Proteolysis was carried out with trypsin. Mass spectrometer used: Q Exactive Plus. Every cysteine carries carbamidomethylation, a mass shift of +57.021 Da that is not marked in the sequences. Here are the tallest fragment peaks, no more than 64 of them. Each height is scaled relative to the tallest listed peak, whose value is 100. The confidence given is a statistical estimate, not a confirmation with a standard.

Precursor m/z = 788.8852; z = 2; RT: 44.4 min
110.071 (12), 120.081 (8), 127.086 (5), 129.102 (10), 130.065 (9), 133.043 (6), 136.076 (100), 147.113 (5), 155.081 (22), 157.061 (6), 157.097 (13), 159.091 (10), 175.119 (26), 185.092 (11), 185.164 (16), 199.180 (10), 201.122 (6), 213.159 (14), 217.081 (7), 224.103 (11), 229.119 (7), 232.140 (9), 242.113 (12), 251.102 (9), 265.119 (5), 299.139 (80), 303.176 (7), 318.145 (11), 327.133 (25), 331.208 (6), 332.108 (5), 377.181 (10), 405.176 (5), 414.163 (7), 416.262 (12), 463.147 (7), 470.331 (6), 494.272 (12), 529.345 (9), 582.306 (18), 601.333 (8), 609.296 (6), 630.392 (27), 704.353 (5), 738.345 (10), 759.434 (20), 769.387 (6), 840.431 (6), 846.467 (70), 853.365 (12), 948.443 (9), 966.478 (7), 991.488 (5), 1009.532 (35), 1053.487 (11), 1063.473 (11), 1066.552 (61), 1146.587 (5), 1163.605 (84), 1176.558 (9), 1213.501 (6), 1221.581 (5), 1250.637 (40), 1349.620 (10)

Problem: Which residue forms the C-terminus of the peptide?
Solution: R, that is, arginine.

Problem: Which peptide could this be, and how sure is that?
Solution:
- YYSPGYSETLLQR: 99%

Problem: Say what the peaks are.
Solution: 175.119 y1, 303.176 y2, 416.262 y3, 529.345 y4, 630.392 y5, 759.434 y6, 846.467 y7, 1009.532 y8, 1066.552 y9, 1163.605 y10, 582.306 y10 2+, 1250.637 y11, 327.133 b2, 414.163 b3, 1146.587 y10-NH3, 299.139 a2, 127.086 int PG-CO, 155.081 int PG, 157.097 int SP-CO, 185.092 int SP, 217.081 int SE, 224.103 int SPG-H2O, 242.113 int SPG, 251.102 int YS, 318.145 int PGY, 405.176 int YSPG, 136.076 immonium Y

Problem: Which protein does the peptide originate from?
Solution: Sperm associated antigen 6 (SPAG6, A0AC11CK46), residues 446 to 458.

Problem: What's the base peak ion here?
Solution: Peak m/z 136.076 -> immonium Y: the immonium ion of tyrosine.

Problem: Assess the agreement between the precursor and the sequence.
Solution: The mass error is -0.7 ppm, as the calculated m/z is 788.8857.